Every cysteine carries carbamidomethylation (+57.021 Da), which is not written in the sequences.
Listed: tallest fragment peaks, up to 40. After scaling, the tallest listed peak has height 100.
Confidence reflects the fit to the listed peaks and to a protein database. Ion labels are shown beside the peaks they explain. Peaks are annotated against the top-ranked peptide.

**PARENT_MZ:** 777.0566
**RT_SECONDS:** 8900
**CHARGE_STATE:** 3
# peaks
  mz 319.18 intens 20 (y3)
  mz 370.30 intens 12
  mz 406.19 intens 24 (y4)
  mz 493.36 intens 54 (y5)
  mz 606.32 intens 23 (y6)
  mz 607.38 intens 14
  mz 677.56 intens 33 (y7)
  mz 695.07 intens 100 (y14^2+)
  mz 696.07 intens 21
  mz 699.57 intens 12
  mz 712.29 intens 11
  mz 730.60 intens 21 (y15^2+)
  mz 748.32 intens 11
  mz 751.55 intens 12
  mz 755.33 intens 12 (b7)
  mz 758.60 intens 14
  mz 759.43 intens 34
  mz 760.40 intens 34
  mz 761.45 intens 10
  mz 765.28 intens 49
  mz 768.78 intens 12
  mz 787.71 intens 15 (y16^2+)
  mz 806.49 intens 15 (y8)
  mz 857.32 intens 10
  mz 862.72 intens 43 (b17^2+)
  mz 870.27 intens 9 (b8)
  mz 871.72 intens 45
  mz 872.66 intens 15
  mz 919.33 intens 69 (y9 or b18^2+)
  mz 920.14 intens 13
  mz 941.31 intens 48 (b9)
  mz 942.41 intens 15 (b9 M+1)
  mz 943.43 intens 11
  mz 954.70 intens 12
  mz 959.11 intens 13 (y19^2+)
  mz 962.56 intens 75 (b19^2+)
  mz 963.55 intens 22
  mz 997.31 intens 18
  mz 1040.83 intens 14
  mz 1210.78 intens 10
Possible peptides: {"AIDLNDIDAPN(deam)GLSIEAISSSGR": "fairly high"}
Modified residues: deamidation on N11; Elemental formula: C97H161N27O39; Calculated monoisotopic mass: 2328.1445 Da; Precursor error: +1.5 ppm; Explained intensity: 58%; Bond coverage: 10 of 22; Protein: VWFD domain-containing protein (A0A516EZ61); Protein positions: 334-356; Taxon: Amphora coffeiformis; Stretches of unproven order: A1-L4, N5-I7, P10-I15, S21-R23

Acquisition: In terms of species, the sample is from Amphora coffeiformis. Sample details: material: adhesive trail material. Proteolysis: trypsin. Fragment m/z values are accurate only to about 0.5.